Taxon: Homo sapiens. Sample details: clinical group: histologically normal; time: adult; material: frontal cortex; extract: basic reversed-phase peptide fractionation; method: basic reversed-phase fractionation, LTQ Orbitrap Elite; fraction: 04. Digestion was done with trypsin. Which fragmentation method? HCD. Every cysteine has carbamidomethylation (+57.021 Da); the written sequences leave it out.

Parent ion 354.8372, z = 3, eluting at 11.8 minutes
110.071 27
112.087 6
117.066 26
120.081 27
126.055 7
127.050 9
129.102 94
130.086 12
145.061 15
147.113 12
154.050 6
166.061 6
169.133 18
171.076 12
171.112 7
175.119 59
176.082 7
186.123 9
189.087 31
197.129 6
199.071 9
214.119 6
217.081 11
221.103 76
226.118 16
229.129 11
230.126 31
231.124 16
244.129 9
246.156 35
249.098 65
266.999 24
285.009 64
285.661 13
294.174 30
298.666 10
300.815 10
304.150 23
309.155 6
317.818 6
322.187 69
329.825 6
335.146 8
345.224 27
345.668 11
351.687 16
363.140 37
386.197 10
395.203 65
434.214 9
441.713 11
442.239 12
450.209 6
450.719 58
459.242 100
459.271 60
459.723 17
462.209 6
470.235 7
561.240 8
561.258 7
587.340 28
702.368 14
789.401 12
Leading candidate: GSESDKHFR (99%)
PTMs: none | Chemical formula: C44H67N15O16 | Theoretical neutral mass: 1061.4890 Da | Precursor mass error: +0.7 ppm | Protein: Dynamin-like GTPase OPA1, mitochondrial (OPA1, O60313) | Residues: 199-207 | Organism: Homo sapiens | Order not fixed by the main ion series: G1-S2
Assigned peaks:
110.071 27 imm. H
112.087 6 imm. R-NH3
117.066 26 a2
120.081 27 imm. F
126.055 7 none
127.050 9 b2-H2O
129.102 94 none
130.086 12 none
145.061 15 b2
147.113 12 none
154.050 6 none
166.061 6 none
169.133 18 none
171.076 12 none
171.112 7 none
175.119 59 y1
176.082 7 none
186.123 9 none
189.087 31 int(SE-CO)
197.129 6 none
199.071 9 int(SE-H2O)
214.119 6 none
217.081 11 int(SE)
221.103 76 none
226.118 16 none
229.129 11 none
230.126 31 y3^2
231.124 16 none
244.129 9 int(DK)
246.156 35 none
249.098 65 none
266.999 24 none
285.009 64 none
285.661 13 y4-NH3^2
294.174 30 y4^2
298.666 10 none
300.815 10 none
304.150 23 none
309.155 6 none
317.818 6 none
322.187 69 y2
329.825 6 none
335.146 8 none
345.224 27 none
345.668 11 none
351.687 16 y5^2
363.140 37 none
386.197 10 y6-H2O^2
395.203 65 y6^2
434.214 9 none
441.713 11 none
442.239 12 none
450.209 6 none
450.719 58 y7-H2O^2
459.242 100 y3
459.271 60 none
459.723 17 y7^2
462.209 6 none
470.235 7 none
561.240 8 none
561.258 7 none
587.340 28 y4
702.368 14 y5
789.401 12 y6